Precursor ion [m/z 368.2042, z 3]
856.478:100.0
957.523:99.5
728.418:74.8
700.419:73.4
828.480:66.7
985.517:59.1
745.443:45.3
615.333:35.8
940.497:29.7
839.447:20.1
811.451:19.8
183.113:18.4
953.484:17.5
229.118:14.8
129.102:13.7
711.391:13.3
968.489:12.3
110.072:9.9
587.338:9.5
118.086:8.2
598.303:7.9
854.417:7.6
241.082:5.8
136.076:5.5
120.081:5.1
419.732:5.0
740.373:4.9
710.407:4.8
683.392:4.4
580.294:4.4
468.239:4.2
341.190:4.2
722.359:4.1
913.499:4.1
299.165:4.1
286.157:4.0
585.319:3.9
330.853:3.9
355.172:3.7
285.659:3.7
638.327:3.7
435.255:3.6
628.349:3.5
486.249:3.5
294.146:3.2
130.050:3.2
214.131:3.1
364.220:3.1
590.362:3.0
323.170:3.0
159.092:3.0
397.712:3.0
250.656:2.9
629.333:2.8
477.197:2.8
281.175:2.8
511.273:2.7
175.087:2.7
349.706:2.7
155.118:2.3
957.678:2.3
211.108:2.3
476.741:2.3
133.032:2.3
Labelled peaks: y(1)+ +V at 118.086 | b(3)++ +RRN at 214.131 | b(5)+ +TS at 615.333 | b(6)+ +L at 728.418 | b(7)+ +Q at 856.478 | b(8)+ +E at 985.517 | y(2)-H2O+ at 229.118 | b(4)-NH3+ at 511.273 | b(5)-NH3+ at 598.303 | b(5)-H2O++ at 299.165 | b(6)-H2O+ at 710.407 | b(6)-NH3+ at 711.391 | b(7)-NH3+ at 839.447 | b(7)-H2O++ at 419.732 | b(8)-NH3+ at 968.489 | a(5)+ at 587.338 | a(6)+ at 700.419 | a(7)+ at 828.480 | a(8)+ at 957.523
Likeliest peptide: RRNTSLQEV 99%
Mods: none
Mass error: +1.5 ppm
Share of listed intensity explained: 68%
Bond coverage: 5 of 8
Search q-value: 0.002
Protein match: Interleukin-1 receptor-associated kinase-like 2 (IRAK2, O43187)
Residues: 484-492
Taxon: Homo sapiens
Precursor neutral mass: 1101.591 Da
Residues the ladder does not order: R1-N3, T4-S5

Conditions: This one is from Homo sapiens. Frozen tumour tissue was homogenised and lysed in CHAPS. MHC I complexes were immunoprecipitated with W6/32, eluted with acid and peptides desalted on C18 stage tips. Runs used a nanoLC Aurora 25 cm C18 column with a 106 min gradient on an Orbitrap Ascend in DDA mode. Conditions of this sample: material: primary tumor tissue (colon); clinical group: colorectal adenocarcinoma; extract: HLA class I peptides (W6/32 immunoprecipitation). Digestion enzyme: none used. Acquisition was done on Orbitrap Ascend.